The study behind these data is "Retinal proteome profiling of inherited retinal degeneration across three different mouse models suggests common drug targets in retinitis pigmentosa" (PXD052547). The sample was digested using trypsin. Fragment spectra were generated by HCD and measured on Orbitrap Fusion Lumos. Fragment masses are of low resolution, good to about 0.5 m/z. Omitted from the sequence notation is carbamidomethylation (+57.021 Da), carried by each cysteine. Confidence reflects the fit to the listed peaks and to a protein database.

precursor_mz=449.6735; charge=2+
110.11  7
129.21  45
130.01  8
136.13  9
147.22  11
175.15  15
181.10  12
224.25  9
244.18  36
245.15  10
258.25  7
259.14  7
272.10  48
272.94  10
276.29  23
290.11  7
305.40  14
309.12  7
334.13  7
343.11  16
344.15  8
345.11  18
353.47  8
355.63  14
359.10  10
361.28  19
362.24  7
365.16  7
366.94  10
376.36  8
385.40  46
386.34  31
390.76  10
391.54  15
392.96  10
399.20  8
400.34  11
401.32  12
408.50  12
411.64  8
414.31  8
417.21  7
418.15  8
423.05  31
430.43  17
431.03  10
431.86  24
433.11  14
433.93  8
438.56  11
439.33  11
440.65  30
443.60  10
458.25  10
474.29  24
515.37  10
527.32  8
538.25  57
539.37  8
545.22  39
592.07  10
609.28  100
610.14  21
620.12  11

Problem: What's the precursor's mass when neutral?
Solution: (m/z − 1.00728) × 2 = 897.332 Da.

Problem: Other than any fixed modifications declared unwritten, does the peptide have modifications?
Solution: Yes. Modification list: oxidation on M5.

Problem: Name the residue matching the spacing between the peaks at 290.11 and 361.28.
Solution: Taking the difference yields 71.17, in agreement with alanine (A), residue mass 71.04.

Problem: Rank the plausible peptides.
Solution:
  ECADM[Oxidation]TR (prob. 0.99)

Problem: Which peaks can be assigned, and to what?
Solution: y1 = 175.15, y2-H2O = 258.25, y2-NH3 = 259.14, b2-H2O = 272.10, y2 = 276.29, b2 = 290.11, y5++ = 305.40, b3-H2O = 343.11, b3 = 361.28, b3 isotope = 362.24, y6++ = 385.40, y3 = 423.05, prec-H2O++ = 440.65, b4-H2O = 458.25, y4 = 538.25, y4 isotope = 539.37, y5 = 609.28, y5 isotope = 610.14